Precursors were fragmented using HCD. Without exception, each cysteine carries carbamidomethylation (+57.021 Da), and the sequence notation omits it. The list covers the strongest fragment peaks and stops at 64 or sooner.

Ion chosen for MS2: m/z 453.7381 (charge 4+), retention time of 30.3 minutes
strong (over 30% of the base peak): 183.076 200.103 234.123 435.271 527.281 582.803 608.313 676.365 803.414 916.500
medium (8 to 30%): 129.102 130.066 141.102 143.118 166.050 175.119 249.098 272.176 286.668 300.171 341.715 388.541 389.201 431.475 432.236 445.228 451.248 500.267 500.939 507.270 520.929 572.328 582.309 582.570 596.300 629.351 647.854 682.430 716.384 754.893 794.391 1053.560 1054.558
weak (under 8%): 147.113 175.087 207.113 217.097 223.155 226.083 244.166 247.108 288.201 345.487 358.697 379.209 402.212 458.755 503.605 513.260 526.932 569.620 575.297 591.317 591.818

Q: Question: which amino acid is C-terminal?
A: Residue: arginine (R).

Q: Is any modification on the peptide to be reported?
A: Nope.

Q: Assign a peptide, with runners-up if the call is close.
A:
- AQNFGLQHLSSGHFLR | firm

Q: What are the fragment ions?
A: y1 = 175.119 | b2-NH3 = 183.076 | b2 = 200.103 | y4++ = 286.668 | y2 = 288.201 | y6++ = 358.697 | internal-LQH = 379.209 | y7++ = 402.212 | y11+++ = 432.236 | y3 = 435.271 | y12+++ = 451.248 | y8++ = 458.755 | y13+++ = 500.267 | y9++ = 527.281 | y4 = 572.328 | y10-H2O++ = 582.309 | y10-NH3++ = 582.803 | y10++ = 591.317 | y10++ M+1 = 591.818 | y5 = 629.351 | y11++ = 647.854 | y12++ = 676.365 | y6 = 716.384 | y7 = 803.414 | y8 = 916.500 | y9 = 1053.560 | y9 M+1 = 1054.558